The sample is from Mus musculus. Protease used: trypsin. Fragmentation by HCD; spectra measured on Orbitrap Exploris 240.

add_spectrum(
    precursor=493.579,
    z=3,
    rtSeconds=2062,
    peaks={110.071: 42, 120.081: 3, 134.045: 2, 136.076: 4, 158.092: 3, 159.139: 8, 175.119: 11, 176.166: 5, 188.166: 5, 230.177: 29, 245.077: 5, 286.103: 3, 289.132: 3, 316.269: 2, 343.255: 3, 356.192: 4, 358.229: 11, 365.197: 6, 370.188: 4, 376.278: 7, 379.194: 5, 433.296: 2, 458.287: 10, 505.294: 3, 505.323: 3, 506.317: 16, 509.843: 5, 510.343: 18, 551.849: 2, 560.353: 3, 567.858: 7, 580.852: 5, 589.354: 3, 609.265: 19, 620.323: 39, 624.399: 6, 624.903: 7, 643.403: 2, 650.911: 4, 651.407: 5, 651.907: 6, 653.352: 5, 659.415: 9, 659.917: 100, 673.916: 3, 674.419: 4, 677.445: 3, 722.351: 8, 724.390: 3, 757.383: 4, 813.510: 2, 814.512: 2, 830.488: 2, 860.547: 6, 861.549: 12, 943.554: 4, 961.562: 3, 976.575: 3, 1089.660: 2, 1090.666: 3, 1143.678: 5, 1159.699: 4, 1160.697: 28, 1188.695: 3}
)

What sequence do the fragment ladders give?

Since the precursor at m/z 493.579 has charge 3+, its neutral mass is 1477.715 Da.

Here is the y series, read from the C-terminus and starting from water plus a proton (19.018):
y1 175.119: +156.101 = R
y? 609.265: +434.146 = an unresolved gap
y? 722.351: +113.086 = L/I
Last y ion to whole peptide (MH+): 756.37 = an unresolved gap

b series read N-terminus first; origin at a proton (1.007):
b1 358.229: +357.222 = Q with the terminal +229.16
b2 505.294: +147.065 = F
b3 620.323: +115.029 = D
b4 757.383: +137.060 = H

That gives (tmt)-QFDHL{434.146}R; these steps do not settle the rest. Mass does not tell L from I, so L stands for either.

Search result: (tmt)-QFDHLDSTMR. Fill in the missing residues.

The gap of 434.146 is DSTM, calculated 434.147.
The whole peptide comes to 1477.719 Da, against 1477.715 measured.

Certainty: high, 99%
Explained peaks: imm. H at 110.071; b3 at 620.323; y5 at 609.265; b1 at 358.229; y1 at 175.119; y6 at 722.351; b4++ at 379.194; b4-H2O++ at 370.188; b4 at 757.383; b2 at 505.294; y2-NH3 at 289.132; imm. F at 120.081; y1-NH3 at 158.092